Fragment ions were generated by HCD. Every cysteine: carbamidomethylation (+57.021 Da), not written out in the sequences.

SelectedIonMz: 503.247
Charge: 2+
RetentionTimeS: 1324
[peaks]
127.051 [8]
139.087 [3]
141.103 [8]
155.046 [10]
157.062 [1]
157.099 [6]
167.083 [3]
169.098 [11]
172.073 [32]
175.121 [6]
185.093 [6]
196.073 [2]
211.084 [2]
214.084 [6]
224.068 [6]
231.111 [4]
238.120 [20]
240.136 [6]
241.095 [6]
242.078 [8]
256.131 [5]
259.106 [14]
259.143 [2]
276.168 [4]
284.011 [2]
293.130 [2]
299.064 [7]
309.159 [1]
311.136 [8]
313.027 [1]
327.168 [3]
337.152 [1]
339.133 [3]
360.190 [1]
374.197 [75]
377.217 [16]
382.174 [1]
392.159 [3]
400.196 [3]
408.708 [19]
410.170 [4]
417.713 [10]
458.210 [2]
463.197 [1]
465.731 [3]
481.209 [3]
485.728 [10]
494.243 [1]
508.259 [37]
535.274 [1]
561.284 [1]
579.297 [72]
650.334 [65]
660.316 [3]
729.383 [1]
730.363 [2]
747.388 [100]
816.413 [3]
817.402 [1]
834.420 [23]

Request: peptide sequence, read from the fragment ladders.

The precursor ion (m/z 503.247, charge 2+) has a neutral mass of 1004.479 Da.

Take water plus a proton (19.018) as the start and read the y series from the C-terminus:
y1 175.121: +156.103 = R
y2 276.168: +101.047 = T
y3 377.217: +101.049 = T
y4 508.259: +131.042 = M
y5 579.297: +71.038 = A
y6 650.334: +71.037 = A
y7 747.388: +97.054 = P
y8 834.420: +87.032 = S
The gap from the last y ion to the whole peptide (MH+) is 171.07, which corresponds to a gap consistent with G + N

Here is the b series, read from the N-terminus and starting from a proton (1.007):
b2 172.073: +171.066 = a gap consistent with G + N
b3 259.106: +87.033 = S

Putting the steps together: (171.066 Da)SPAAMTTR. This is not a full sequence.

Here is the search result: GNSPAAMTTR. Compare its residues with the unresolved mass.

Gap 171.066 -> GN (171.064)
Its calculated mass is 1004.471 Da, and the precursor gives 1004.479.

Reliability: almost certain, 99%
Fragment ions: 141.103 = internal PA-CO, 155.046 = b2-NH3, 157.099 = internal SP-CO, 167.083 = internal SP-H2O, 169.098 = internal PA, 172.073 = b2, 175.121 = y1, 185.093 = internal SP, 231.111 = a3, 238.120 = internal SPA-H2O, 240.136 = internal PAA, 241.095 = b3-H2O, 242.078 = b3-NH3, 256.131 = internal SPA, 259.106 = b3, 259.143 = y2-NH3, 276.168 = y2, 327.168 = internal SPAA, 339.133 = b4-NH3, 360.190 = y3-NH3, 374.197 = y7(2+), 377.217 = y3, 408.708 = y8-H2O(2+), 410.170 = b5-NH3, 417.713 = y8(2+), 465.731 = y9-H2O(2+), 481.209 = b6-NH3, 494.243 = precursor-H2O(2+), 508.259 = y4, 561.284 = y5-H2O, 579.297 = y5, 650.334 = y6, 729.383 = y7-H2O, 730.363 = y7-NH3, 747.388 = y7, 816.413 = y8-H2O, 834.420 = y8